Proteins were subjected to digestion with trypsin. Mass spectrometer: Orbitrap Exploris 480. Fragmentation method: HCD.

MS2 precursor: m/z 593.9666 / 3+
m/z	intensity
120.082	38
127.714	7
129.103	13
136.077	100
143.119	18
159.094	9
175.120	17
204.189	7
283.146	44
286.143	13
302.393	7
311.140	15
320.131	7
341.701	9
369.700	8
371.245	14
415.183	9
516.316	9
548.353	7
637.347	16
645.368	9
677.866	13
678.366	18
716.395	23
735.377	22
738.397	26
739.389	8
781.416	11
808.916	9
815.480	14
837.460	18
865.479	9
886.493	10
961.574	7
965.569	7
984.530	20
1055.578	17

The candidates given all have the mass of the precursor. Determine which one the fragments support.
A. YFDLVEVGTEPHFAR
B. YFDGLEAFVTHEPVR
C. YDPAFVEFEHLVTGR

YFDGLEAFVTHEPVR, candidate B.

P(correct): 0.99
Labelled peaks:
imm F	120.082
imm Y	136.077
y_1	175.120
a_2	283.146
int(DGL)	286.143
b_2	311.140
y_6++	369.700
y_3	371.245
int(DGLE)	415.183
y_5	637.347
y_12++	677.866
y_12++ 13C	678.366
y_13++	735.377
y_6	738.397
y_14++	808.916
y_7	837.460
y_8	984.530
y_9	1055.578